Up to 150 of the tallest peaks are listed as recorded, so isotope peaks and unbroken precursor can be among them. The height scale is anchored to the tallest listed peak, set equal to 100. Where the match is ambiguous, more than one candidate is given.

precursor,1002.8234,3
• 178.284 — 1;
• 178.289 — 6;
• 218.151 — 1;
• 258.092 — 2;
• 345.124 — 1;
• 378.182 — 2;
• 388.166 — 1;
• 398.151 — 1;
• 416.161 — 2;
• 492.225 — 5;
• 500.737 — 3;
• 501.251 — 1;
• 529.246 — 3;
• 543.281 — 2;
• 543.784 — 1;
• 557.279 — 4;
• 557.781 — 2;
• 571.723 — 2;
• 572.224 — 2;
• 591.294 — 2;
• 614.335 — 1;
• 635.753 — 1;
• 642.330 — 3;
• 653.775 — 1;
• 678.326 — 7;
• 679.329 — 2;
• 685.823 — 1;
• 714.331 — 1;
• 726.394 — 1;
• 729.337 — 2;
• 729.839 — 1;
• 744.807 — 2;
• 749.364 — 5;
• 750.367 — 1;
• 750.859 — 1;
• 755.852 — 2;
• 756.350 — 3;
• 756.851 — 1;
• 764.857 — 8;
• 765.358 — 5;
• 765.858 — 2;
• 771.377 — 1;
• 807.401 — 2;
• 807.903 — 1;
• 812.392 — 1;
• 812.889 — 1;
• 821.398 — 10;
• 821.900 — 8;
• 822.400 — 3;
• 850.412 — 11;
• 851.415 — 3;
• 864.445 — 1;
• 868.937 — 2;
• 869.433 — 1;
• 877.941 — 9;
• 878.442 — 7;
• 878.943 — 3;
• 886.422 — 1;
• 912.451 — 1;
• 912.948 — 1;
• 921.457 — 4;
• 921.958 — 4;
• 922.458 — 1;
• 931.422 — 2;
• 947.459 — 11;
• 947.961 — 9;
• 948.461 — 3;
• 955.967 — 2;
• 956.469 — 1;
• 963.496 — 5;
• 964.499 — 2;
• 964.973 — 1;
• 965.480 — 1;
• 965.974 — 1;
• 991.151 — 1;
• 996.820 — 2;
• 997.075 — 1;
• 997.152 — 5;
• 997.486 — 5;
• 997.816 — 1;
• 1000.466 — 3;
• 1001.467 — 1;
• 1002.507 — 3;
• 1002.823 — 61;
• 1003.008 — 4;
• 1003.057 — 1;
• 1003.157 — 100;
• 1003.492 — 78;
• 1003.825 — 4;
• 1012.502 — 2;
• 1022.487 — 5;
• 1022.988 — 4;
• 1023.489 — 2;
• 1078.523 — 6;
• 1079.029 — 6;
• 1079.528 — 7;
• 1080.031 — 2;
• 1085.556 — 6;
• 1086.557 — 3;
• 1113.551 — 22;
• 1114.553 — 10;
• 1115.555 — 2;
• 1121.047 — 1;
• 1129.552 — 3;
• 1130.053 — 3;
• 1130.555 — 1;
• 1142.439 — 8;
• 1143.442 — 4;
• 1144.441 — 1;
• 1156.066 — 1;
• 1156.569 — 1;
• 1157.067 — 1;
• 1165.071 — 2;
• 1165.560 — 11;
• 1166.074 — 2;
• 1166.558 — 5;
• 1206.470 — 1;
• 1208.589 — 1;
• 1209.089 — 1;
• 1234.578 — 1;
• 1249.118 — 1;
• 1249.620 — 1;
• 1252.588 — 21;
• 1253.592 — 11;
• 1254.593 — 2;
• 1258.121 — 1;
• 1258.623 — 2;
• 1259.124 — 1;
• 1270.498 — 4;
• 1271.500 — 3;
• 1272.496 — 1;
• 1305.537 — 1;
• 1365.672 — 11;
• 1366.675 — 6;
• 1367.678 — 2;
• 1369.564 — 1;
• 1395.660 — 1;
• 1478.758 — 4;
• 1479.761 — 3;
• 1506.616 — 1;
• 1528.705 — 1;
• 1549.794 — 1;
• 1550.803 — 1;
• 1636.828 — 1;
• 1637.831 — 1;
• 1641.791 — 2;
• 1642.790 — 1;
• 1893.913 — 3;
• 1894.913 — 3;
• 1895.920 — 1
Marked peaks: 218.151 y2; 258.092 int. PC[Carbamidomethyl]; 345.124 int. PC[Carbamidomethyl]S; 378.182 y3; 388.166 int. NLC[Carbamidomethyl]; 416.161 int. PC[Carbamidomethyl]SA; 492.225 y4; 500.737 b9^2+; 501.251 int. LC[Carbamidomethyl]NI; 529.246 int. PC[Carbamidomethyl]SAL; 557.279 b10^2+; 557.781 b10^2+ 13C; 591.294 y5; 642.330 int. PC[Carbamidomethyl]SALL; 678.326 y6; 679.329 y6 13C; 685.823 b12^2+; 726.394 b7; 729.337 b13^2+; 729.839 b13^2+ 13C; 749.364 y7; 750.367 y7 13C; 755.852 b14-H2O^2+; 756.350 b14-NH3^2+; 756.851 b14-NH3^2+ 13C; 764.857 b14^2+; 765.358 b14^2+ 13C; 765.858 b14^2+ 13C2; 812.392 b15-H2O^2+; 812.889 b15-NH3^2+; 821.398 b15^2+; 821.900 b15^2+ 13C; 822.400 b15^2+ 13C2; 850.412 y8; 851.415 y8 13C; 868.937 b16-H2O^2+; 869.433 b16-H2O^2+ 13C; 877.941 b16^2+; 878.442 b16^2+ 13C; 878.943 b16^2+ 13C2; 886.422 b8; 912.451 b17-H2O^2+; 912.948 b17-H2O^2+ 13C; 921.457 b17^2+; 921.958 b17^2+ 13C; 922.458 b17^2+ 13C2; 947.459 y18^2+; 947.961 y18^2+ 13C; 948.461 y18^2+ 13C2; 955.967 b18-H2O^2+; 956.469 b18-H2O^2+ 13C; 963.496 y9; 964.499 y9 13C; 964.973 b18^2+; 965.480 b18^2+ 13C; 965.974 b18^2+ 13C2; 996.820 p-H2O^3+; 997.152 p-NH3^3+; 997.486 p-NH3^3+ 13C; 997.816 p-NH3^3+ 13C2; 1000.466 b9; 1001.467 b9 13C; 1002.823 p^3+; 1003.157 p^3+ 13C; 1003.492 p^3+ 13C2; 1003.825 p^3+ 13C3; 1022.487 b19^2+; 1022.988 b19^2+ 13C; 1023.489 b19^2+ 13C2; 1078.523 y10; 1079.528 y10 13C; 1085.556 a10; 1086.557 a10 13C; 1113.551 b10; 1114.553 b10 13C; 1115.555 b10 13C2; 1121.047 b21-NH3^2+; 1129.552 b21^2+; 1130.053 b21^2+ 13C; 1130.555 b21^2+ 13C2; 1156.066 b22-H2O^2+; 1156.569 b22-H2O^2+ 13C; 1157.067 b22-H2O^2+ 13C2; 1165.071 b22^2+; 1165.560 y11; 1166.558 y11 13C; 1208.589 b23^2+; 1209.089 b23^2+ 13C; 1234.578 y12-H2O; 1249.118 b24-H2O^2+; 1249.620 b24-H2O^2+ 13C; 1252.588 y12; 1253.592 y12 13C; 1254.593 y12 13C2; 1258.121 b24^2+; 1258.623 b24^2+ 13C; 1259.124 b24^2+ 13C2; 1365.672 y13; 1366.675 y13 13C; 1367.678 y13 13C2; 1478.758 y14; 1479.761 y14 13C; 1528.705 b14; 1549.794 y15; 1550.803 y15 13C; 1636.828 y16; 1637.831 y16 13C; 1641.791 b15; 1642.790 b15 13C; 1893.913 y18; 1894.913 y18 13C; 1895.920 y18 13C2
Possible identities:
#1 TPGSRNLC[Carbamidomethyl]NIPC[Carbamidomethyl]SALLSSDITASVNC[Carbamidomethyl]AK 95%
Chemical formula: C122H208N38O44S3 | Theoretical neutral mass: 3005.4369 Da | Share of listed intensity explained: 89% | Bond coverage: 19 of 27 | Organism: Gallus gallus | Order taken from the database: T1-L7, P11-C12, A27-K28

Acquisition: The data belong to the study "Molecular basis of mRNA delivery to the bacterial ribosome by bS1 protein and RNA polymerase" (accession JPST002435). Sample source (organism): Escherichia coli. Sample details: fraction: peptide SEC fraction 8. Digest: trypsin. Tandem mass spectra were obtained on Orbitrap Fusion Lumos by means of HCD fragmentation.